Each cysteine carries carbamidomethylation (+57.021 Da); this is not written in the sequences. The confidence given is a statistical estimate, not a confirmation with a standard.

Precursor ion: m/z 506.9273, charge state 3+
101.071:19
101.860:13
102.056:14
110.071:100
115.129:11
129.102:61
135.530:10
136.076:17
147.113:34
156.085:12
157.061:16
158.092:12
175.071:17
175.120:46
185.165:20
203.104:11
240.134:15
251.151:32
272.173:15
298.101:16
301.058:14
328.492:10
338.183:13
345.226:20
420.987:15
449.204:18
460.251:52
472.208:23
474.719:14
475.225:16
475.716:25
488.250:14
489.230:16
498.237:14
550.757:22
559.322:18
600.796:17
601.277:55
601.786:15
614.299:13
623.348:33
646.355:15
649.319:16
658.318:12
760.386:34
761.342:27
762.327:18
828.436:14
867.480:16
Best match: KLAM[+15.9949]GGGQGGSVDAVR
Confidence: fairly high
Competing matches: none
Modified residues: oxidation on M4
Precursor error: -1.3 ppm
Backbone bonds with an ion: 4 of 15
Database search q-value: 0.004
Precursor neutral mass: 1517.760 Da
Order not fixed by the main ion series: K1-G10, V12-D13, A14-V15
Interpreted peaks:
- 101.071: imm. Q
- 158.092: y1-NH3
- 175.120: y1
- 345.226: y3
- 559.322: y5
- 614.299: b7-NH3
- 646.355: y6

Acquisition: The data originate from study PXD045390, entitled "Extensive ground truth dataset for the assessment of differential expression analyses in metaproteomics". Protein digestion was performed with trypsin. The spectra come from Orbitrap Exploris 480, and fragmentation was by HCD.